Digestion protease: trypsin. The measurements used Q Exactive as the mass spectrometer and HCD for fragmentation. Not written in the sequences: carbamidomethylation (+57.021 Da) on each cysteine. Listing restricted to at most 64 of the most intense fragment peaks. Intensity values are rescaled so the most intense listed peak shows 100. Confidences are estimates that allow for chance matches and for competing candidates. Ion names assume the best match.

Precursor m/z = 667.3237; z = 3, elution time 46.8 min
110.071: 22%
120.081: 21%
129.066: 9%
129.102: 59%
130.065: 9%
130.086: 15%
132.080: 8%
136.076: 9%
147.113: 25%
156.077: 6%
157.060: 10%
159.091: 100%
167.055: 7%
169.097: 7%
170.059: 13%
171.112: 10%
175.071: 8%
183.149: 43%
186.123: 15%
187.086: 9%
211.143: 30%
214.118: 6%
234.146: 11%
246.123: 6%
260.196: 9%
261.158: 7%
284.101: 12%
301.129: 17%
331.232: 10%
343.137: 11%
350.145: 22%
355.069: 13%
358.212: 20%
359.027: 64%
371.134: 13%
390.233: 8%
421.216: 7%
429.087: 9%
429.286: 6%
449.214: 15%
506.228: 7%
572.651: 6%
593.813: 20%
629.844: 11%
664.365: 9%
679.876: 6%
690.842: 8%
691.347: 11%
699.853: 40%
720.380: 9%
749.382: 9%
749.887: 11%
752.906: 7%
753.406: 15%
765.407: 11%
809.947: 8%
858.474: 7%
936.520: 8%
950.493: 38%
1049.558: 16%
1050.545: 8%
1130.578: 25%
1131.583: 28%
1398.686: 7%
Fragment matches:
147.113: y1 +K
260.196: y2 +L
331.232: y3 +A
664.365: y6 +GFE
765.407: y7 +T
950.493: y9 +GQ
1049.558: y10 +V
593.813: y11^2 +H
1398.686: y13 +PD
699.853: y13^2
749.382: y14^2 +V
129.102: y1-H2O
130.086: y1-NH3
690.842: y13-H2O^2
691.347: y13-NH3^2
371.134: b3-H2O
175.071: a2
350.145: internal-PDH
449.214: internal-VPDH
110.071: immonium H
120.081: immonium F
159.091: immonium W
749.887: y14^2 M+1
Top candidate: N[+0.9840]SWNVPDHVGQTGFEALK, 85%; NSWN[+0.9840]VPDHVGQTGFEALK, 10%
The fragments leave the site open.
Molecular formula: C89H130N24O29
Theoretical neutral mass: 1998.9436 Da
Precursor error: +2.9 ppm